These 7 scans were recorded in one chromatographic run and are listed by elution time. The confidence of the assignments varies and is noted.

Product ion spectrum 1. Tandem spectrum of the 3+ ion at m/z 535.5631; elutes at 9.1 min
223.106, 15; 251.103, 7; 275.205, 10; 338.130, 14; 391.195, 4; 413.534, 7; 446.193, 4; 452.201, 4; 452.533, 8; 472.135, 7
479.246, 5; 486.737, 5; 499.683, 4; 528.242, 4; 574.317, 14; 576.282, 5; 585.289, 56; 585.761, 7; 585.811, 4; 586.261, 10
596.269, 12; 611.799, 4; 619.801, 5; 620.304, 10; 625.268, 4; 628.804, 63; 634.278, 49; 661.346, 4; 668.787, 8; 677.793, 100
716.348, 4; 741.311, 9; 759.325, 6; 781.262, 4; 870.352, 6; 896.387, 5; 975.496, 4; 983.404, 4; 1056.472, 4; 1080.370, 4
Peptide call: SYSPDGKES[Phospho]PSDKK
Match confidence: almost certain, 99%
Runners-up: none in contention
Formula: C64H102N17O29P
Theoretical neutral mass: 1603.6767 Da
From protein: Matrin-3 (MATR3, P43243)
Measured neutral mass: 1603.667 Da
Order taken from the database: G6-K7, P10-D12
Fragment matches:
223.106, 15 [a2+]; 251.103, 7 [b2+]; 275.205, 10 [y2+]; 338.130, 14 [b3+]; 391.195, 4 [?]; 413.534, 7 [?]; 446.193, 4 [?]; 452.201, 4 [y12+++]; 452.533, 8 [?]; 472.135, 7 [?]
479.246, 5 [y9-H3PO4++]; 486.737, 5 [?]; 499.683, 4 [?]; 528.242, 4 [y9++]; 574.317, 14 [y5+]; 576.282, 5 [?]; 585.289, 56 [y11-H3PO4++]; 585.761, 7 [y10++]; 585.811, 4 [?]; 586.261, 10 [?]
596.269, 12 [?]; 611.799, 4 [?]; 619.801, 5 [?]; 620.304, 10 [?]; 625.268, 4 [y11-H2O++]; 628.804, 63 [y12-H3PO4++]; 634.278, 49 [y11++]; 661.346, 4 [?]; 668.787, 8 [y12-H2O++]; 677.793, 100 [y12++]
716.348, 4 [?]; 741.311, 9 [y6+]; 759.325, 6 [y13++]; 781.262, 4 [?]; 870.352, 6 [y7+]; 896.387, 5 [?]; 975.496, 4 [?]; 983.404, 4 [?]; 1056.472, 4 [?]; 1080.370, 4 [?]

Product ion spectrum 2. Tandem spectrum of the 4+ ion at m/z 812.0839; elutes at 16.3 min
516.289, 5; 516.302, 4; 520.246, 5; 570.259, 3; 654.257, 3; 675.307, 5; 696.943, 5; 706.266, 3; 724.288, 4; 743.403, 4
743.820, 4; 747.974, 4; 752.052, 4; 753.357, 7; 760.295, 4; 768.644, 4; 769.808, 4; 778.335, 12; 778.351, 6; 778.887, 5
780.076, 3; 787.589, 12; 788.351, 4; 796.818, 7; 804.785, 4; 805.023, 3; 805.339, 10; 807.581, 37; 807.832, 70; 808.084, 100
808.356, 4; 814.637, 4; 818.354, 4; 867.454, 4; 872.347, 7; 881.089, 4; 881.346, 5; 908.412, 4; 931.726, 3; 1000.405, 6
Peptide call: ERS[Phospho]PEGPREEEAAGGEEESPDSSPHGEASR
Match confidence: about even, 55%
Runners-up: none in contention
Measured neutral mass: 3244.306 Da
Fragment matches:
516.289, 5 [?]; 516.302, 4 [?]; 520.246, 5 [?]; 570.259, 3 [y11++]; 654.257, 3 [?]; 675.307, 5 [b12-H3PO4++]; 696.943, 5 [?]; 706.266, 3 [?]; 724.288, 4 [b12++]; 743.403, 4 [?]
743.820, 4 [?]; 747.974, 4 [?]; 752.052, 4 [?]; 753.357, 7 [y7+]; 760.295, 4 [?]; 768.644, 4 [?]; 769.808, 4 [?]; 778.335, 12 [?]; 778.351, 6 [?]; 778.887, 5 [?]
780.076, 3 [?]; 787.589, 12 [p-H3PO4++++]; 788.351, 4 [?]; 796.818, 7 [?]; 804.785, 4 [?]; 805.023, 3 [?]; 805.339, 10 [?]; 807.581, 37 [p-H2O++++]; 807.832, 70 [p-NH3++++]; 808.084, 100 [p-NH3++++ M+1]
808.356, 4 [?]; 814.637, 4 [?]; 818.354, 4 [?]; 867.454, 4 [?]; 872.347, 7 [b16-H2O++]; 881.089, 4 [?]; 881.346, 5 [b16++]; 908.412, 4 [?]; 931.726, 3 [y27+++]; 1000.405, 6 [?]

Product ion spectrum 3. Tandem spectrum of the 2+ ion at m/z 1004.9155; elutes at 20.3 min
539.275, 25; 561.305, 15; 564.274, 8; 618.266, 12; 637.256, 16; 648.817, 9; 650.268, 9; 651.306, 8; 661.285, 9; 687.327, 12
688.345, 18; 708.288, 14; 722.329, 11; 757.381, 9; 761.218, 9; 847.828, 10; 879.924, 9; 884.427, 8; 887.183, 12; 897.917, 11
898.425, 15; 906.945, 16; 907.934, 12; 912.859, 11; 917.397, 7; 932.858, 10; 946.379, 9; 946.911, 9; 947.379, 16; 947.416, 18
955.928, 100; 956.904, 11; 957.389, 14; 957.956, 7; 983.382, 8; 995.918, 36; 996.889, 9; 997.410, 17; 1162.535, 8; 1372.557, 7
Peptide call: SPLEHSS[Phospho]PEKEAPS[Phospho]PEK
Match confidence: more likely than not, 80%
Runners-up: SPLEHS[Phospho]SPEKEAPS[Phospho]PEK, less likely, 10%
The doubt is over which residue is modified.
From protein: Unconventional myosin-IXb (MYO9B, Q13459)
Measured neutral mass: 2007.816 Da
Fragment matches under the best match:
539.275, 25 [y5-H3PO4+]; 561.305, 15 [?]; 564.274, 8 [b5+]; 618.266, 12 [?]; 637.256, 16 [y5+]; 648.817, 9 [?]; 650.268, 9 [?]; 651.306, 8 [b6+]; 661.285, 9 [?]; 687.327, 12 [?]
688.345, 18 [?]; 708.288, 14 [y6+]; 722.329, 11 [?]; 757.381, 9 [?]; 761.218, 9 [?]; 847.828, 10 [y14-NH3++]; 879.924, 9 [?]; 884.427, 8 [?]; 887.183, 12 [?]; 897.917, 11 [?]
898.425, 15 [?]; 906.945, 16 [?]; 907.934, 12 [?]; 912.859, 11 [y15++]; 917.397, 7 [?]; 932.858, 10 [?]; 946.379, 9 [?]; 946.911, 9 [?]; 947.379, 16 [?]; 947.416, 18 [y8-H2O+]
955.928, 100 [p-H3PO4++]; 956.904, 11 [?]; 957.389, 14 [?]; 957.956, 7 [?]; 983.382, 8 [?]; 995.918, 36 [p-H2O++]; 996.889, 9 [?]; 997.410, 17 [?]; 1162.535, 8 [?]; 1372.557, 7 [b12+]

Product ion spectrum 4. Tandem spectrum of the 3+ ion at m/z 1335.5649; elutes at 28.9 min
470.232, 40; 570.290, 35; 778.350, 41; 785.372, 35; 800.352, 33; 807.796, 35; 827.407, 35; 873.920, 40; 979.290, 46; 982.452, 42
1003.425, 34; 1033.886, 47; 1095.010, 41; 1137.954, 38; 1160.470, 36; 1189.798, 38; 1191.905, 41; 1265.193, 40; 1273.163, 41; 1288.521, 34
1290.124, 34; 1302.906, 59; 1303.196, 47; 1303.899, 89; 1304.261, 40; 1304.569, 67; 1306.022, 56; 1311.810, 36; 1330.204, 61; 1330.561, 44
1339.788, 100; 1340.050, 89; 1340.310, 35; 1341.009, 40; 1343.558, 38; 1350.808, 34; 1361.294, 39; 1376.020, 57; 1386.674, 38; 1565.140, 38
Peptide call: AAAGAQASQAQLGEAAGPASETPAGTES[Phospho]PHSSAS[Phospho]PC[Carbamidomethyl]QEHK
Match confidence: less likely, 35%
Runners-up: AAAGAQASQAQLGEAAGPASETPAGTES[Phospho]PHSS[Phospho]ASPC[Carbamidomethyl]QEHK, less likely, 5%; AAAGAQASQAQLGEAAGPASETPAGTES[Phospho]PHS[Phospho]SASPC[Carbamidomethyl]QEHK, less likely, 5%
The doubt is over which residue is modified.
Measured neutral mass: 4003.673 Da
Fragment matches under the best match:
470.232, 40 [b6+]; 570.290, 35 [?]; 778.350, 41 [?]; 785.372, 35 [?]; 800.352, 33 [?]; 807.796, 35 [?]; 827.407, 35 [b10+]; 873.920, 40 [?]; 979.290, 46 [?]; 982.452, 42 [?]
1003.425, 34 [?]; 1033.886, 47 [y18++]; 1095.010, 41 [?]; 1137.954, 38 [?]; 1160.470, 36 [?]; 1189.798, 38 [?]; 1191.905, 41 [?]; 1265.193, 40 [?]; 1273.163, 41 [?]; 1288.521, 34 [?]
1290.124, 34 [?]; 1302.906, 59 [p-H3PO4+++]; 1303.196, 47 [?]; 1303.899, 89 [?]; 1304.261, 40 [?]; 1304.569, 67 [?]; 1306.022, 56 [?]; 1311.810, 36 [?]; 1330.204, 61 [?]; 1330.561, 44 [?]
1339.788, 100 [?]; 1340.050, 89 [?]; 1340.310, 35 [?]; 1341.009, 40 [?]; 1343.558, 38 [?]; 1350.808, 34 [?]; 1361.294, 39 [?]; 1376.020, 57 [y26++]; 1386.674, 38 [?]; 1565.140, 38 [?]

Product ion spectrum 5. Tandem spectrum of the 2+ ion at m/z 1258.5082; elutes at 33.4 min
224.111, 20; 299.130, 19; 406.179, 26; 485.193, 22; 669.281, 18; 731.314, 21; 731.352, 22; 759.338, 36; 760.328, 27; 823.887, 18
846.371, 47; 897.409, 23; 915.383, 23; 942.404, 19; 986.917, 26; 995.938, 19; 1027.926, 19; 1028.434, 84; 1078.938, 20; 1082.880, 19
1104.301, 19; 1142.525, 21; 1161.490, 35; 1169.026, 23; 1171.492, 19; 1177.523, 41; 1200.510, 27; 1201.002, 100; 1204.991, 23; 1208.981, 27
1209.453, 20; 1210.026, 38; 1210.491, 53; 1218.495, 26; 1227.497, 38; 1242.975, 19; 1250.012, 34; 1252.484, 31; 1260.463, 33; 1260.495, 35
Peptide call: SYIGSNHSS[Phospho]LGSMSPSNM[Oxidation]EGYSK
Match confidence: less likely, 30%
Runners-up: SYIGSNHSSLGSMS[Phospho]PSNM[Oxidation]EGYSK, less likely, 20%; SYIGSNHSSLGS[Phospho]MSPSNM[Oxidation]EGYSK, less likely, 10%
The doubt is over which residue is modified.
Measured neutral mass: 2515.002 Da
Fragment matches under the best match:
224.111, 20 [?]; 299.130, 19 [?]; 406.179, 26 [?]; 485.193, 22 [?]; 669.281, 18 [?]; 731.314, 21 [?]; 731.352, 22 [a7+]; 759.338, 36 [b7+]; 760.328, 27 [?]; 823.887, 18 [?]
846.371, 47 [b8+]; 897.409, 23 [?]; 915.383, 23 [b9-H3PO4+]; 942.404, 19 [?]; 986.917, 26 [?]; 995.938, 19 [?]; 1027.926, 19 [y20-H3PO4++]; 1028.434, 84 [y9+]; 1078.938, 20 [?]; 1082.880, 19 [?]
1104.301, 19 [?]; 1142.525, 21 [?]; 1161.490, 35 [?]; 1169.026, 23 [?]; 1171.492, 19 [?]; 1177.523, 41 [?]; 1200.510, 27 [?]; 1201.002, 100 [?]; 1204.991, 23 [?]; 1208.981, 27 [?]
1209.453, 20 [?]; 1210.026, 38 [?]; 1210.491, 53 [?]; 1218.495, 26 [?]; 1227.497, 38 [?]; 1242.975, 19 [?]; 1250.012, 34 [p-NH3++]; 1252.484, 31 [b12-H2O+]; 1260.463, 33 [?]; 1260.495, 35 [?]

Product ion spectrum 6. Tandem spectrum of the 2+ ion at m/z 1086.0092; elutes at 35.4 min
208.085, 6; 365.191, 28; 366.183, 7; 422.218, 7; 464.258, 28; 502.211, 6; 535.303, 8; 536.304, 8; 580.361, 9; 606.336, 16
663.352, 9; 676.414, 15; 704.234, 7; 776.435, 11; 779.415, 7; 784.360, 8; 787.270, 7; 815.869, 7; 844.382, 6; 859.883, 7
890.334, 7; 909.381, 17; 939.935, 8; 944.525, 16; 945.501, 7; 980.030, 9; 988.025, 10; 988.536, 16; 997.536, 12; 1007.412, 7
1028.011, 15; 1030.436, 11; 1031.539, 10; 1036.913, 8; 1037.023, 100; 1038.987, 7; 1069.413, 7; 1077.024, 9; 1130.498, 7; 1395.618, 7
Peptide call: LNHVAAGLVS[Phospho]PSLKS[Phospho]DTSSK
Match confidence: about even, 45%
Runners-up: LNHVAAGLVS[Phospho]PS[Phospho]LKSDTSSK, less likely, 20%; LNHVAAGLVS[Phospho]PSLKSDTSS[Phospho]K, less likely, 10%; LNHVAAGLVS[Phospho]PSLKSDTS[Phospho]SK, less likely, 5%
The doubt is over which residue is modified.
From protein: Serine/arginine-rich splicing factor 11 (SRSF11, Q05519)
Measured neutral mass: 2170.004 Da
Fragment matches under the best match:
208.085, 6 [?]; 365.191, 28 [b3+]; 366.183, 7 [?]; 422.218, 7 [y4+]; 464.258, 28 [b4+]; 502.211, 6 [?]; 535.303, 8 [?]; 536.304, 8 [?]; 580.361, 9 [?]; 606.336, 16 [b6+]
663.352, 9 [b7+]; 676.414, 15 [?]; 704.234, 7 [?]; 776.435, 11 [b8+]; 779.415, 7 [?]; 784.360, 8 [?]; 787.270, 7 [?]; 815.869, 7 [?]; 844.382, 6 [?]; 859.883, 7 [?]
890.334, 7 [?]; 909.381, 17 [?]; 939.935, 8 [?]; 944.525, 16 [b10-H3PO4+]; 945.501, 7 [?]; 980.030, 9 [?]; 988.025, 10 [?]; 988.536, 16 [?]; 997.536, 12 [?]; 1007.412, 7 [?]
1028.011, 15 [?]; 1030.436, 11 [?]; 1031.539, 10 [y10-H3PO4+]; 1036.913, 8 [?]; 1037.023, 100 [p-H3PO4++]; 1038.987, 7 [?]; 1069.413, 7 [?]; 1077.024, 9 [?]; 1130.498, 7 [?]; 1395.618, 7 [?]

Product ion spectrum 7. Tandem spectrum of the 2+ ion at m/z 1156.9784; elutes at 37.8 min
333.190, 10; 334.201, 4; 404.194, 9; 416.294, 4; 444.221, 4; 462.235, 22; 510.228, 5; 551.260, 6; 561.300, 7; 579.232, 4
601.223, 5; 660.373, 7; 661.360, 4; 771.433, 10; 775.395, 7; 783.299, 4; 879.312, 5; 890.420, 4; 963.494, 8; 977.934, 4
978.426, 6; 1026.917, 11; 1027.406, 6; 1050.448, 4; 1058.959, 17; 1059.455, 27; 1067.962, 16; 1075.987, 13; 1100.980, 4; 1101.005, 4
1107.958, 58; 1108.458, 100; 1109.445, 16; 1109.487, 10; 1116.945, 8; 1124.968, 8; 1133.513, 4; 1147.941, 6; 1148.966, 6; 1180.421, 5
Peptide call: LM[Oxidation]HNASDS[Phospho]EVDQDDVVEWK
Match confidence: about even, 50%
Runners-up: LM[Oxidation]HNAS[Phospho]DSEVDQDDVVEWK, about even, 40%
The doubt is over which residue is modified.
From protein: Activity-dependent neuroprotector homeobox protein (ADNP, Q9H2P0)
Measured neutral mass: 2311.942 Da
Fragment matches under the best match:
333.190, 10 [y2+]; 334.201, 4 [?]; 404.194, 9 [?]; 416.294, 4 [?]; 444.221, 4 [y3-H2O+]; 462.235, 22 [y3+]; 510.228, 5 [?]; 551.260, 6 [?]; 561.300, 7 [y4+]; 579.232, 4 [?]
601.223, 5 [?]; 660.373, 7 [y5+]; 661.360, 4 [?]; 771.433, 10 [?]; 775.395, 7 [y6+]; 783.299, 4 [?]; 879.312, 5 [?]; 890.420, 4 [y7+]; 963.494, 8 [?]; 977.934, 4 [y17-H3PO4++]
978.426, 6 [?]; 1026.917, 11 [y17++]; 1027.406, 6 [?]; 1050.448, 4 [?]; 1058.959, 17 [?]; 1059.455, 27 [?]; 1067.962, 16 [?]; 1075.987, 13 [?]; 1100.980, 4 [?]; 1101.005, 4 [?]
1107.958, 58 [?]; 1108.458, 100 [?]; 1109.445, 16 [?]; 1109.487, 10 [?]; 1116.945, 8 [?]; 1124.968, 8 [p-CH4SO++]; 1133.513, 4 [y9+]; 1147.941, 6 [?]; 1148.966, 6 [?]; 1180.421, 5 [b10+]

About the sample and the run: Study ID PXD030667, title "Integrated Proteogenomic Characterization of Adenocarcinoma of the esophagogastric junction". The sample was prepared from Homo sapiens. Proteins were proteolysed with trypsin. MS/MS acquired on autoflex.